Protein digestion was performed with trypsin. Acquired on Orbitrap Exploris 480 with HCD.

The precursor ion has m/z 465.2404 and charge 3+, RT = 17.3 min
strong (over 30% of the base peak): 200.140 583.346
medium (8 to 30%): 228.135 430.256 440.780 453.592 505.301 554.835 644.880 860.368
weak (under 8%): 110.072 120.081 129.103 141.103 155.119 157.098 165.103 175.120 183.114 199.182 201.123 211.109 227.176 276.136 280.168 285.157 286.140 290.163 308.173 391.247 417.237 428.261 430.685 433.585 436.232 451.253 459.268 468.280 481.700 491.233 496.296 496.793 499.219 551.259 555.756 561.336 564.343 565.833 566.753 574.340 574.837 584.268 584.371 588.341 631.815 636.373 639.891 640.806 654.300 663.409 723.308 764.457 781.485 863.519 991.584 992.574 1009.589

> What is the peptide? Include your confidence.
{"ILGLHHGDDGGFR": "99%"}

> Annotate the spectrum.
immonium H at 110.07 | immonium F at 120.08 | y1 at 175.12 | a2 at 199.18 | b2 at 227.18 | y5++ at 276.14 | y8++ at 430.69 | y4 at 436.23 | y9++ at 499.22 | y5 at 551.26 | y10++ at 555.76 | y11++ at 584.27 | y12-H2O++ at 631.82 | y12++ at 640.81 | y7 at 723.31 | y8 at 860.37
Probable co-eluting peptide: NLGVEVTVIHRR [z=3] - b2 at 228.14 | b3 at 285.16 | y3 at 468.28 | y6 at 781.49 | y8 at 1009.59